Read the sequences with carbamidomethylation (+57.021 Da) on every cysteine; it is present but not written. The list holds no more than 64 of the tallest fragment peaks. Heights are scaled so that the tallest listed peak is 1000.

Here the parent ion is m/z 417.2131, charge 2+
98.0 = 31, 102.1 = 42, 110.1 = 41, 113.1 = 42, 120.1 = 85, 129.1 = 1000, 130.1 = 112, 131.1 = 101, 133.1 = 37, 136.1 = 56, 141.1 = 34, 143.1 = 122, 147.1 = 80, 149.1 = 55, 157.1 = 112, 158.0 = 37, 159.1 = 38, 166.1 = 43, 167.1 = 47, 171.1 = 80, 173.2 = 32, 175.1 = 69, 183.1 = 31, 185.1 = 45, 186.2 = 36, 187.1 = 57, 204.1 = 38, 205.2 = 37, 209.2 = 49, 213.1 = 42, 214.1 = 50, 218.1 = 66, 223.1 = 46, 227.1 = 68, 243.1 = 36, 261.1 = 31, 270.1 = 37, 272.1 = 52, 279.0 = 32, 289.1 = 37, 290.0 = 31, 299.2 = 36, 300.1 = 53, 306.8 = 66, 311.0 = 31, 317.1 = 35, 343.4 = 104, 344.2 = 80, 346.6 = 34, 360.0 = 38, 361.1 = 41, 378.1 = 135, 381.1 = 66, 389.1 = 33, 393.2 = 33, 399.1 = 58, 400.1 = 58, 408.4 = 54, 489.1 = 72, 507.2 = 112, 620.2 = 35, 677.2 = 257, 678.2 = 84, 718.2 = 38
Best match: GVGLECAK (confidence 0.99)
PTMs: only the fixed ones; Monoisotopic mass: 832.4113 Da; Matched intensity: 42%; Bond coverage: 6 of 7; Neutral mass: 832.412 Da
Matched peaks:
98.0 = 31 = ?, 102.1 = 42 = ?, 110.1 = 41 = ?, 113.1 = 42 = ?, 120.1 = 85 = ?, 129.1 = 1000 = a(2), 130.1 = 112 = ?, 131.1 = 101 = ?, 133.1 = 37 = ?, 136.1 = 56 = ?, 141.1 = 34 = ?, 143.1 = 122 = ?, 147.1 = 80 = y(1), 149.1 = 55 = ?, 157.1 = 112 = b(2), 158.0 = 37 = ?, 159.1 = 38 = ?, 166.1 = 43 = ?, 167.1 = 47 = ?, 171.1 = 80 = ?, 173.2 = 32 = ?, 175.1 = 69 = ?, 183.1 = 31 = ?, 185.1 = 45 = ?, 186.2 = 36 = ?, 187.1 = 57 = ?, 204.1 = 38 = ?, 205.2 = 37 = ?, 209.2 = 49 = ?, 213.1 = 42 = ?, 214.1 = 50 = b(3), 218.1 = 66 = y(2), 223.1 = 46 = ?, 227.1 = 68 = ?, 243.1 = 36 = ?, 261.1 = 31 = ?, 270.1 = 37 = ?, 272.1 = 52 = ?, 279.0 = 32 = ?, 289.1 = 37 = ?, 290.0 = 31 = ?, 299.2 = 36 = ?, 300.1 = 53 = ?, 306.8 = 66 = ?, 311.0 = 31 = ?, 317.1 = 35 = ?, 343.4 = 104 = ?, 344.2 = 80 = ?, 346.6 = 34 = ?, 360.0 = 38 = ?, 361.1 = 41 = y(3)-NH3, 378.1 = 135 = y(3), 381.1 = 66 = ?, 389.1 = 33 = ?, 393.2 = 33 = ?, 399.1 = 58 = ?, 400.1 = 58 = ?, 408.4 = 54 = ?, 489.1 = 72 = ?, 507.2 = 112 = y(4), 620.2 = 35 = y(5), 677.2 = 257 = y(6), 678.2 = 84 = y(6) 13C, 718.2 = 38 = ?

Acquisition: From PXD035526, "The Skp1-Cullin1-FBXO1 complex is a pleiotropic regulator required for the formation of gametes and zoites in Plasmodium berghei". Taxon: Plasmodium berghei anka. The fragment scans are low resolution (about ±0.5 m/z).